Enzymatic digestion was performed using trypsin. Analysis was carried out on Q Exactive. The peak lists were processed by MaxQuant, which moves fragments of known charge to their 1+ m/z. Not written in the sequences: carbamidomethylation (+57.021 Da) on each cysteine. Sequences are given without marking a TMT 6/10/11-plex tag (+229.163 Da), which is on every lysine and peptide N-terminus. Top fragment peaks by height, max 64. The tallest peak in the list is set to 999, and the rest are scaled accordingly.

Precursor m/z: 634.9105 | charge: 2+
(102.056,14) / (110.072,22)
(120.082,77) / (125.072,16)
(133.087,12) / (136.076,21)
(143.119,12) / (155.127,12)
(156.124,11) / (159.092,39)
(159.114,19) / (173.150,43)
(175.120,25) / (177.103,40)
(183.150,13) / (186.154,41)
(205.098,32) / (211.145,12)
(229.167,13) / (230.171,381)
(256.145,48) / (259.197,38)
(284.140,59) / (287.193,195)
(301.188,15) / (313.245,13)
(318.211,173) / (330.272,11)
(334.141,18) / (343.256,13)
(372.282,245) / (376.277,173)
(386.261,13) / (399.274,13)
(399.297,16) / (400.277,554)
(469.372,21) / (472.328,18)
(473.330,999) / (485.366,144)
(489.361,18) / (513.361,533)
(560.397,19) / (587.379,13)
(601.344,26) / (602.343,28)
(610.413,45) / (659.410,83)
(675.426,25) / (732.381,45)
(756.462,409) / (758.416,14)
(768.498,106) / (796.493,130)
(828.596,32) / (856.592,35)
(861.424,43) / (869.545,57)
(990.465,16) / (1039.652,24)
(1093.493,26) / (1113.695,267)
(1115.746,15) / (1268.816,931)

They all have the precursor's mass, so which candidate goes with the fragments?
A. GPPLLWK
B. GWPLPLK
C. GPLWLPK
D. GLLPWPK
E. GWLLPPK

Chosen: D (GLLPWPK).

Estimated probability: 99%
Fragment annotation: 159.092 [imm(W)] | 183.150 [internal-LP-CO] | 211.145 [internal-LP] | 230.171 [intact tag] | 256.145 [internal-PW-CO] | 259.197 [a1] | 284.140 [internal-PW] | 287.193 [b1] | 372.282 [a2] | 376.277 [y1] | 400.277 [b2] | 473.330 [y2] | 485.366 [a3] | 513.361 [b3] | 610.413 [b4] | 659.410 [y3] | 756.462 [y4] | 768.498 [a5] | 796.493 [b5] | 869.545 [y5] | 1268.816 [precursor]